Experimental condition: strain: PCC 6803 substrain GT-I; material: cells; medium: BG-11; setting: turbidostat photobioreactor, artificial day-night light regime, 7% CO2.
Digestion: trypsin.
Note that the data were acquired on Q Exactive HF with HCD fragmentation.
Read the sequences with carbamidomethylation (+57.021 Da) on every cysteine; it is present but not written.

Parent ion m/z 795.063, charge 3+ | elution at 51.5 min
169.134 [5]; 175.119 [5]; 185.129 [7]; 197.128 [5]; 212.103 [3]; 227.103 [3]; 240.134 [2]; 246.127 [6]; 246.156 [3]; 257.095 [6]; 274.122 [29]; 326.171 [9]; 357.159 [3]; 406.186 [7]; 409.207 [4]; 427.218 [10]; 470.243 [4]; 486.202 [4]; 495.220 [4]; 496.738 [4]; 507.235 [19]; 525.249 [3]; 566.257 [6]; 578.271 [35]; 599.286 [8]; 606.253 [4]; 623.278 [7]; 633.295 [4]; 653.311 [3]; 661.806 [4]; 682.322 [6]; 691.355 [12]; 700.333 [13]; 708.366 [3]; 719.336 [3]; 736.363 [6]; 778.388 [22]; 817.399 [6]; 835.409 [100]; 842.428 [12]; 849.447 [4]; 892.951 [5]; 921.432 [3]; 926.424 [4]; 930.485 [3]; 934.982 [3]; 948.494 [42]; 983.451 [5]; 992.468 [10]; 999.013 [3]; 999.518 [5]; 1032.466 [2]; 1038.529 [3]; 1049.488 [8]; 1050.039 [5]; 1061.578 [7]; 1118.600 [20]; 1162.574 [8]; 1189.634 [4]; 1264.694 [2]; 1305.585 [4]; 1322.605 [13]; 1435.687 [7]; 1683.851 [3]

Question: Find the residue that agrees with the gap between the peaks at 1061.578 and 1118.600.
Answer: Gap of 57.022 observed, consistent with residue mass 57.021 for glycine (G).

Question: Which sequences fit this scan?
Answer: ICPVETPEGPNAGLIGSLATCAR
P(correct): 99%

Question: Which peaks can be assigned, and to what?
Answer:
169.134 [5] internal-PV-28; 175.119 [5] y1; 185.129 [7] internal-LA; 197.128 [5] internal-PV; 212.103 [3] internal-PN; 227.103 [3] internal-PE; 240.134 [2] none; 246.127 [6] a2; 246.156 [3] y2; 257.095 [6] none; 274.122 [29] b2; 326.171 [9] internal-PVE; 357.159 [3] internal-CPV; 406.186 [7] y3; 409.207 [4] y8-18^2; 427.218 [10] internal-PVET; 470.243 [4] b4; 486.202 [4] internal-CPVE; 495.220 [4] internal-PEGPN; 496.738 [4] none; 507.235 [19] y4; 525.249 [3] none; 566.257 [6] internal-PEGPNA; 578.271 [35] y5; 599.286 [8] b5; 606.253 [4] none; 623.278 [7] none; 633.295 [4] none; 653.311 [3] internal-PVETPE; 661.806 [4] none; 682.322 [6] b6-18; 691.355 [12] y6; 700.333 [13] b6; 708.366 [3] none; 719.336 [3] none; 736.363 [6] none; 778.388 [22] y7; 817.399 [6] y8-18; 835.409 [100] y8; 842.428 [12] y17^2; 849.447 [4] none; 892.951 [5] y18^2; 921.432 [3] none; 926.424 [4] b8; 930.485 [3] y9-18; 934.982 [3] none; 948.494 [42] y9; 983.451 [5] b9; 992.468 [10] none; 999.013 [3] none; 999.518 [5] none; 1032.466 [2] none; 1038.529 [3] none; 1049.488 [8] none; 1050.039 [5] none; 1061.578 [7] y10; 1118.600 [20] y11; 1162.574 [8] none; 1189.634 [4] y12; 1264.694 [2] none; 1305.585 [4] b13-17; 1322.605 [13] b13; 1435.687 [7] b14; 1683.851 [3] y17

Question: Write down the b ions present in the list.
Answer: b2, b4, b5, b6, b8, b9, b13 and b14.

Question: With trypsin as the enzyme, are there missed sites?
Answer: None.

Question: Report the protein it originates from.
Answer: DNA-directed RNA polymerase subunit beta (rpoB, P77965), residues 412 to 434.